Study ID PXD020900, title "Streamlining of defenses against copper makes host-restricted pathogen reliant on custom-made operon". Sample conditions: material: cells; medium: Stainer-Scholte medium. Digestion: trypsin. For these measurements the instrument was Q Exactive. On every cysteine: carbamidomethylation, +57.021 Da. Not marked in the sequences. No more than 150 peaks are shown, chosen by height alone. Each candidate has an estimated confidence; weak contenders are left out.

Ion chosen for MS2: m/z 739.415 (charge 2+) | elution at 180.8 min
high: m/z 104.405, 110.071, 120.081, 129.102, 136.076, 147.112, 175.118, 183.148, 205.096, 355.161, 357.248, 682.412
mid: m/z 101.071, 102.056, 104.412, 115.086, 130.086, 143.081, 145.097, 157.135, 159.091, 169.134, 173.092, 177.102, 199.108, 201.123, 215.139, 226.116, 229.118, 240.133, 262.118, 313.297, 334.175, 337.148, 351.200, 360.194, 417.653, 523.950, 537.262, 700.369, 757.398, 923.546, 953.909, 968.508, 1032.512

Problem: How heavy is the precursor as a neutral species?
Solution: 1476.815 Da, the result of (m/z minus 1.00728) times 2.

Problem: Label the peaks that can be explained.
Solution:
* 147.11 = y1 +K
* 357.25 = y3 +PL
* 682.41 = y6 +PDL
* 923.55 = y8 +LQ
* 240.13 = b2 +[-17.0265]-QK
* 355.16 = b3 +D
* 129.10 = y1-H2O
* 130.09 = y1-NH3
* 337.15 = b3-H2O
* 537.26 = b5-H2O
* 101.07 = immonium Q

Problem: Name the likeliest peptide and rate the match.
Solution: [-17.0265]-QKDLSLQPDLPLK
Match confidence: 0.99
Next best: n/a

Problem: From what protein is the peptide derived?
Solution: Cupin domain protein, PF06172 family (L490_1488, A0ABR4R934), residues 153 to 165.

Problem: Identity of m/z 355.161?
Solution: The ion b3 gives the peak at m/z 355.161; it corresponds to the first 3 residues (QKD), charge 1+.